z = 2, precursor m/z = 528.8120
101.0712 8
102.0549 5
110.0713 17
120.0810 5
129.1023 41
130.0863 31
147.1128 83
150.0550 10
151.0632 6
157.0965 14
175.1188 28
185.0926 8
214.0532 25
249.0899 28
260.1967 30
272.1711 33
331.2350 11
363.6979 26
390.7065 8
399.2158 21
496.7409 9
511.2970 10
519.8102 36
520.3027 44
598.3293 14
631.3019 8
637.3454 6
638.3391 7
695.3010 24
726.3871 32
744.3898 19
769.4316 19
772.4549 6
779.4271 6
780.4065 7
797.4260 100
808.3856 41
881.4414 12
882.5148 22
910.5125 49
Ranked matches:
1. QRELAQAIK, 0.99
PTMs: none
Chemical formula: C45H81N15O14
Precursor error: +0.7 ppm
Cleavages seen: 5 of 8
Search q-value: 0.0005
From protein: Small ribosomal subunit protein bS18 (rpsR, Q1MJ11)
Species: Rhizobium johnstonii
Order taken from the database: Q1-R2, E3-A5
Matched peaks: y1 = 147.1128; y2 = 260.1967; y3 = 331.2350; y7 = 772.4549; b5 = 598.3293; b6 = 726.3871; b6^2+ = 363.6979; b7 = 797.4260; b7^2+ = 399.2158; b8 = 910.5125; y1-H2O = 129.1023; y1-NH3 = 130.0863; b7-NH3 = 780.4065; b7-NH3^2+ = 390.7065; a1 = 101.0712; a7 = 769.4316; a8 = 882.5148; precursor-H2O^2+ = 519.8102; precursor-NH3^2+ = 520.3027; imm(E) = 102.0549

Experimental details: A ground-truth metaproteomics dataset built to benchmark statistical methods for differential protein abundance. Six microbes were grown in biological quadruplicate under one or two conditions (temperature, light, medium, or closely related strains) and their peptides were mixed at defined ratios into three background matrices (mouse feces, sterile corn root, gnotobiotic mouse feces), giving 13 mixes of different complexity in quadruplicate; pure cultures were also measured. Enzymatic digestion was performed using trypsin. Setup: Orbitrap Exploris 480, HCD.